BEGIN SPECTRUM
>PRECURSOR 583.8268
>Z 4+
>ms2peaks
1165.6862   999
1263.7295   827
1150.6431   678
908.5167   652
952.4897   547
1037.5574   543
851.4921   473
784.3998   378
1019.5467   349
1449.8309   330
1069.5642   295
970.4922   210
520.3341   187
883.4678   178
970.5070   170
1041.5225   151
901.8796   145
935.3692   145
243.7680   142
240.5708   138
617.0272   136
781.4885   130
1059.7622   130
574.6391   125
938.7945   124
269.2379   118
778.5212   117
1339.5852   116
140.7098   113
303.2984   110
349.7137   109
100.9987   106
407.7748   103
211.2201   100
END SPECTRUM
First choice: NSDRTPLVSVLLEGPPHSGK[+229.1629] [0.90]
Chemical formula: C99[13C]4H171N28[15N]O32
Calculated mass: 2331.2749 Da
Bond coverage: 9 of 19
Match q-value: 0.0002
Order not shown by the fragments: N1-L7, P15-H17, S18-K20
Identified fragments:
520.3341,y3 +SGK[+229.1629]
851.4921,y6 +PPH
908.5167,y7 +G
1037.5574,y8 +E
1150.6431,y9 +L
1263.7295,y10 +L
1449.8309,y12 +SV
784.3998,b7
883.4678,b8 +V
970.4922,b9 +S
1069.5642,b10 +V
1019.5467,y8-H2O
952.4897,b9-H2O

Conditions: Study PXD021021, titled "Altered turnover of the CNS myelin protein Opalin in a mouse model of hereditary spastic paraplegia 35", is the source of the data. The sample comes from Mus musculus. Recorded for this sample: material: brain myelin; mixed conditions: wild type and FA2H knockout at 6, 13 and 17 months. The proteins underwent trypsin digestion. The experiment used LTQ Orbitrap Velos as its mass spectrometer. Fragments with a clear isotope pattern were recalculated as singly charged ions.